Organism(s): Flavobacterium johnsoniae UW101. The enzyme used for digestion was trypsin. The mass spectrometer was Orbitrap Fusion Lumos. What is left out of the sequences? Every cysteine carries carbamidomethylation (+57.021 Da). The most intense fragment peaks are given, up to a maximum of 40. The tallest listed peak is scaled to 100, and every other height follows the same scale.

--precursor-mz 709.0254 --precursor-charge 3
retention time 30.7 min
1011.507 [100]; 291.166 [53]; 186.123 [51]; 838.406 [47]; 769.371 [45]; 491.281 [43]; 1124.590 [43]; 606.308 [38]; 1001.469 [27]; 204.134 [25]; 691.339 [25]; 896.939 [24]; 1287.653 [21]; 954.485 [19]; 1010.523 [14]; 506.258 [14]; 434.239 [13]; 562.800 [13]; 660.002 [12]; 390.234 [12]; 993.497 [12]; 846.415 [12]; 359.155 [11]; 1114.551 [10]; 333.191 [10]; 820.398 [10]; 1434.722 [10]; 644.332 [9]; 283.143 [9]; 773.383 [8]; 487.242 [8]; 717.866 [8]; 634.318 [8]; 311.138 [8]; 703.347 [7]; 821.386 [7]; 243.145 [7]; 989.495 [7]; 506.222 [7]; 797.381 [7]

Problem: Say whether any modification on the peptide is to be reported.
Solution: Yes, this peptide carries deamidation on N14.

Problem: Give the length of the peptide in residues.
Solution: Length: 19 residues.

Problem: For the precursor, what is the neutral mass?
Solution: 2124.054 Da, obtained as 3 × (m/z − 1.00728).

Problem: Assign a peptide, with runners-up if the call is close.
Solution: FGKTEQFYLGGKYN(deam)TVSGK
Estimated confidence: 99%
Other contenders: none in contention

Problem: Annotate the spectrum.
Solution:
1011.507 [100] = y10+; 291.166 [53] = y3+; 186.123 [51] = y2-H2O+; 838.406 [47] = b7+; 769.371 [45] = y7+; 491.281 [43] = y5+; 1124.590 [43] = y11+; 606.308 [38] = y6+; 1001.469 [27] = b8+; 204.134 [25] = y2+; 691.339 [25] = b6+; 896.939 [24] = y16++; 1287.653 [21] = y12+; 954.485 [19] = y9+; 1010.523 [14] = ?; 506.258 [14] = y10++; 434.239 [13] = b4+; 562.800 [13] = y11++; 660.002 [12] = y18+++; 390.234 [12] = y4+; 993.497 [12] = y10-H2O+; 846.415 [12] = y15++; 359.155 [11] = int(TEQ); 1114.551 [10] = b9+; 333.191 [10] = b3+; 820.398 [10] = b7-H2O+; 1434.722 [10] = y13+; 644.332 [9] = y12++; 283.143 [9] = int(FY-CO); 773.383 [8] = y14-NH3++; 487.242 [8] = ?; 717.866 [8] = y13++; 634.318 [8] = ?; 311.138 [8] = int(FY); 703.347 [7] = p-NH3+++; 821.386 [7] = b7-NH3+; 243.145 [7] = int(GGK); 989.495 [7] = y18++; 506.222 [7] = int(TEQF); 797.381 [7] = ?